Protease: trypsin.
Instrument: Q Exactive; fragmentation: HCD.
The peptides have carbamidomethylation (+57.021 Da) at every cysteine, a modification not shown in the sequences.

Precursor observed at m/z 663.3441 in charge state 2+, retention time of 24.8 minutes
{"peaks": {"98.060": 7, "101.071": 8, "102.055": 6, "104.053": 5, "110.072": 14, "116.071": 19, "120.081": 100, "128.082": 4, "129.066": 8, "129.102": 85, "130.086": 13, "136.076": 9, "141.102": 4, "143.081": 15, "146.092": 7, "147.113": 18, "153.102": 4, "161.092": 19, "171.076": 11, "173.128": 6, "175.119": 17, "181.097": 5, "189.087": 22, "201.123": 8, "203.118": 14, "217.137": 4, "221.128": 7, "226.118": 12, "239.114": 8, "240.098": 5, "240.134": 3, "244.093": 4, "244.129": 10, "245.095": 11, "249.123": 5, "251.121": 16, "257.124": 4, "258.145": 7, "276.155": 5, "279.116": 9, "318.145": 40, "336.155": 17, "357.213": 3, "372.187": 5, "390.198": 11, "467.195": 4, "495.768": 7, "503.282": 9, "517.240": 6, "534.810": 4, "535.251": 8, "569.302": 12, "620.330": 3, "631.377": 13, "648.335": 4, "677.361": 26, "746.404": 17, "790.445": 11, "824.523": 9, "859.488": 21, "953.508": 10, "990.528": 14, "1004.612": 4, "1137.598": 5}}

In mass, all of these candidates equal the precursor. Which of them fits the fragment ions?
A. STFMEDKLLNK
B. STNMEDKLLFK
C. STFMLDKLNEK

C = STFMLDKLNEK.

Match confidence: 0.99
Interpreted peaks: immonium E 102.055; immonium M 104.053; immonium F 120.081; y1-18 129.102; y1-17 130.086; y1 147.113; a2 161.092; b2-18 171.076; b2 189.087; internal-TF-28 221.128; internal-NE 244.093; internal-DK 244.129; internal-TF 249.123; internal-FM-28 251.121; y2-18 258.145; y2 276.155; internal-FM 279.116; b3-18 318.145; b3 336.155; internal-LDK 357.213; y3-18 372.187; y3 390.198; b4 467.195; y8^2+ 495.768; y4 503.282; y9^2+ 569.302; y5 631.377; y6 746.404; y7 859.488; y8 990.528; y9 1137.598